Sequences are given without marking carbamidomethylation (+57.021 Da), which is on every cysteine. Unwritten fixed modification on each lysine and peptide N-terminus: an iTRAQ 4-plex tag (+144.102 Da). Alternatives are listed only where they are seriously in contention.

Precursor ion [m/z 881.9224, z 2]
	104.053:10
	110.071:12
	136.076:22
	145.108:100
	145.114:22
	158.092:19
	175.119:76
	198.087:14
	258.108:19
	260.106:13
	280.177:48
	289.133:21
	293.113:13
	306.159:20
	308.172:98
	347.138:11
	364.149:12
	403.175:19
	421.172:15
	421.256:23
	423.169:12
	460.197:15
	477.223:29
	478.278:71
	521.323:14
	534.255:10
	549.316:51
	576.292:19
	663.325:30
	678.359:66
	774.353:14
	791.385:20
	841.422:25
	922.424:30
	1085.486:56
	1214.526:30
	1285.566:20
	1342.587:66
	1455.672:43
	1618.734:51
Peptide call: YLGAEYMQSVGNMR (99%)
Mods: only the fixed ones
Elemental formula: C73[13C]3H119N20[15N]O23S2
Calculated monoisotopic mass: 1761.8300 Da
Backbone bonds with an ion: 12 of 13
Protein match: Serotransferrin (Tf, Q921I1)
Position in protein: 668-681
Species: Mus musculus
Precursor neutral mass: 1761.830 Da
Interpreted peaks:
175.119,y1 +R
306.159,y2 +M
477.223,y4 +GN
576.292,y5 +V
663.325,y6 +S
791.385,y7 +Q
922.424,y8 +M
1085.486,y9 +Y
1214.526,y10 +E
1285.566,y11 +A
1342.587,y12 +G
1455.672,y13 +L
308.172,b1 +Y
421.256,b2 +L
478.278,b3 +G
549.316,b4 +A
678.359,b5 +E
841.422,b6 +Y
158.092,y1-17
289.133,y2-17
403.175,y3-17
460.197,y4-17
774.353,y7-17
280.177,a1
521.323,a4
258.108,GAE internal
260.106,MQ internal
293.113,EY internal
347.138,MQS internal
364.149,AEY internal
421.172,GAEY internal
423.169,YMQ internal
104.053,imm. M
136.076,imm. Y
145.108,whole tag

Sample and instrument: The analysed material came from Mus musculus. Recorded for this sample: material: sperm; itraq mix: Cmtm4 knockout and wild type. Proteins were cut into peptides with trypsin. Acquired on Q Exactive.